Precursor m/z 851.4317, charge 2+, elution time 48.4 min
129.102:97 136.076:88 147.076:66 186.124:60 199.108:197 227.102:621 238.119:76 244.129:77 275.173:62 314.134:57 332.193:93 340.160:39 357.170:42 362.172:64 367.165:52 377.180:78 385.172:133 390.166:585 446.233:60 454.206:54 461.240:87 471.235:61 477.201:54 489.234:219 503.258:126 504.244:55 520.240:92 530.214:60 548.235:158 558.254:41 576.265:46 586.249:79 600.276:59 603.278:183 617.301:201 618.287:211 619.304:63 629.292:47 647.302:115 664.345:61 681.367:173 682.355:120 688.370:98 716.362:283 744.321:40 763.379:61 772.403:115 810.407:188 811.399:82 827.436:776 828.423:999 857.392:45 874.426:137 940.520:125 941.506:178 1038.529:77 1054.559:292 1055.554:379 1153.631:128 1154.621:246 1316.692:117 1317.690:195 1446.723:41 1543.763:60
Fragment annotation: 147.076 -> y1, 275.173 -> y2, 332.193 -> y3, 446.233 -> y4, 503.258 -> y5, 618.287 -> y6, 828.423 -> y8, 941.506 -> y9, 1055.554 -> y10, 1154.621 -> y11, 1317.690 -> y12, 1446.723 -> y13, 1543.763 -> y14, 772.403 -> y14++, 385.172 -> b4, 548.235 -> b5, 647.302 -> b6, 874.426 -> b8, 811.399 -> y8-NH3, 1038.529 -> y10-NH3, 763.379 -> y14-H2O++, 238.119 -> b3-H2O, 367.165 -> b4-H2O, 629.292 -> b6-H2O, 744.321 -> b7-NH3, 857.392 -> b8-NH3, 520.240 -> a5, 186.124 -> int(GK), 199.108 -> int(PE-CO), 227.102 -> int(PE), 314.134 -> int(SPE), 377.180 -> int(YVN), 390.166 -> int(PEY), 477.201 -> int(SPEY), 489.234 -> int(PEYV), 603.278 -> int(PEYVN), 716.362 -> int(PEYVNL), 136.076 -> immonium Y
Best hit: ASPEYVNLPIN[Deamidated]GNGKQ
Probability correct: 0.85
Not ruled out: none of these 0.15
Theoretical neutral mass: 1700.8370 Da
Explained intensity: 67%
Backbone bonds with an ion: 13 of 15
Measured neutral mass: 1700.849 Da
Order not shown by the fragments: A1-S2, P9-I10

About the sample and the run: The sample material stems from Homo sapiens. The fragmentation method was HCD.